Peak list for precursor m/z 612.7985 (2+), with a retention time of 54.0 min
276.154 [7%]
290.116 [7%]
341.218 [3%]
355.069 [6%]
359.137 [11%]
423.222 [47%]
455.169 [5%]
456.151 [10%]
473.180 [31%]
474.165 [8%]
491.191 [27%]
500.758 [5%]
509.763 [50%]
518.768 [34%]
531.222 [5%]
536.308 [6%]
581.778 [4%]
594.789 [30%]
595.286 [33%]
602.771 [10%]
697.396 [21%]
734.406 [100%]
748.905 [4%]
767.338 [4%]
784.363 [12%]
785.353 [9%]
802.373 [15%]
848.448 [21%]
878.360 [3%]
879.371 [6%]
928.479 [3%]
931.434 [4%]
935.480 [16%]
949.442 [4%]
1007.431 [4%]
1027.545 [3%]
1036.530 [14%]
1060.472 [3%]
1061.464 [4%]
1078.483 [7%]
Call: GMTSNPTIFEK
Chance of being right: 99%
Mods: none
Mass error: -2.6 ppm
Share of listed intensity explained: 73%
Backbone bonds with an ion: 8 of 10
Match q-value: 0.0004
Residues the ladder does not order: G1-M2, P6-T7
Explained peaks: y2 (276.15), b3 (290.12), b4-H2O (359.14), y3 (423.22), b5-H2O (473.18), b5-NH3 (474.17), b5 (491.19), y9-H2O(2+) (509.76), y9(2+) (518.77), y4 (536.31), y6 (734.41), b8-H2O (784.36), b8-NH3 (785.35), b8 (802.37), y7 (848.45), b9-H2O (931.43), y8 (935.48), b9 (949.44), y9 (1036.53), b10-H2O (1060.47), b10-NH3 (1061.46), b10 (1078.48)

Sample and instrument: The peptides result from digestion with trypsin. MS2 spectra: CID, acquired on LTQ Orbitrap Velos.